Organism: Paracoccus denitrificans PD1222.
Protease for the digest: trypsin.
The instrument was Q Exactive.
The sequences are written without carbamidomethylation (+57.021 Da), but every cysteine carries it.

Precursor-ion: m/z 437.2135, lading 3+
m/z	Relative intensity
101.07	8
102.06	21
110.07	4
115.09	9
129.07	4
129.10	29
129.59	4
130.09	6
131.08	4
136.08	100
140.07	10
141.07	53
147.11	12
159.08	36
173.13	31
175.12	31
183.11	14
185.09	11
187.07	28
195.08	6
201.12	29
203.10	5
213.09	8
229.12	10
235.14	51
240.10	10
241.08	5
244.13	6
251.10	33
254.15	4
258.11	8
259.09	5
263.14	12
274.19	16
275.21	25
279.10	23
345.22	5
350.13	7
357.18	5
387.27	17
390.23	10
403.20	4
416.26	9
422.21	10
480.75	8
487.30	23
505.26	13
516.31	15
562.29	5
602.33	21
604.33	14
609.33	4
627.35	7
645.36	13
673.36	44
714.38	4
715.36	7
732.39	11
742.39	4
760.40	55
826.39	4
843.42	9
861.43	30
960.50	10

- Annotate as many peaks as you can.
  101.07 (immonium Q), 102.06 (immonium E), 129.10 (y1-H2O), 129.59 (y2-NH3^2), 130.09 (y1-NH3), 136.08 (immonium Y), 147.11 (y1), 159.08 (a2), 187.07 (b2), 244.13 (y4-H2O^2), 275.21 (y2), 350.13 (b3), 357.18 (int. VEQ), 390.23 (y3), 422.21 (y7-H2O^2), 480.75 (y8^2), 505.26 (y4), 562.29 (y9^2), 604.33 (y5), 714.38 (y6-H2O), 715.36 (y6-NH3), 732.39 (y6), 843.42 (y7-H2O), 861.43 (y7), 960.50 (y8)

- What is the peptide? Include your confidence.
  ADYVEQVDDKK, firm, 99%